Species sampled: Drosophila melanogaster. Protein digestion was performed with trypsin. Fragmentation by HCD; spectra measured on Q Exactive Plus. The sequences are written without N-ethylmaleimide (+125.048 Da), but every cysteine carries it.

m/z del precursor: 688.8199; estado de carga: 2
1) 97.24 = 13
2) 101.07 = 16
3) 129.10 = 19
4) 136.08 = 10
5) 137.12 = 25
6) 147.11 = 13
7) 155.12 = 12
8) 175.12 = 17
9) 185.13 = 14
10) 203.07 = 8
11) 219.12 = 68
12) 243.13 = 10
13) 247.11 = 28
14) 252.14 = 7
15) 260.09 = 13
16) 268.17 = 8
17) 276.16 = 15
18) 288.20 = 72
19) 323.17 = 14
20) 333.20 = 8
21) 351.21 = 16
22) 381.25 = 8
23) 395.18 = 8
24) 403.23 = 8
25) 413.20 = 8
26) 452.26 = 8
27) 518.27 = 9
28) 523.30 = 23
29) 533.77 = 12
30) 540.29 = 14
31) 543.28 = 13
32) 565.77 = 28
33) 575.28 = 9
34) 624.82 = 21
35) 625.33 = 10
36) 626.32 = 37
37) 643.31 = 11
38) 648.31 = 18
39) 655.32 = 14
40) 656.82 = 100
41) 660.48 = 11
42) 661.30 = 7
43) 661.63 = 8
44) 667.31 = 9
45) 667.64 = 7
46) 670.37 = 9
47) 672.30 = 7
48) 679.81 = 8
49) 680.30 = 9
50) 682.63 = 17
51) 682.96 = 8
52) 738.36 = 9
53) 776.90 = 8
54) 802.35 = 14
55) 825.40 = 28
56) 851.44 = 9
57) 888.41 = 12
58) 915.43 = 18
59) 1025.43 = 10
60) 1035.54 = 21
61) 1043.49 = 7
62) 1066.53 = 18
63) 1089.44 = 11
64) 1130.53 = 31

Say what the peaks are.
y1+ +R = 175.12, y2+ +L = 288.20, y3+ +D = 403.23, y4+ +H = 540.29, y5+ +D = 655.32, y6+ +M[Oxidation] = 802.35, y7+ +L = 915.43, y8+ +Q = 1043.49, y9+ +S = 1130.53, y9++ = 565.77, b2+ +M[Oxidation]V = 247.11, b5+ +SQL = 575.28, b9+ = 1089.44, y6-CH4SO+ = 738.36, y7-CH4SO+ = 851.44, y9-CH4SO+ = 1066.53, y9-CH4SO++ = 533.77, b9-CH4SO+ = 1025.43, a2+ = 219.12, p-CH4SO++ = 656.82, imm. Q = 101.07

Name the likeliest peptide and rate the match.
#1 M[Oxidation]VSQLM[Oxidation]DHDLR 99%

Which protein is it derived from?
Nuclear pore complex protein Nup75 (Nup75, A1YK02), residues 349 to 359; the same sequence is also encoded elsewhere (other genes: 1).

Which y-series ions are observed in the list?
y1, y2, y3, y4, y5, y6, y7, y8 and y9.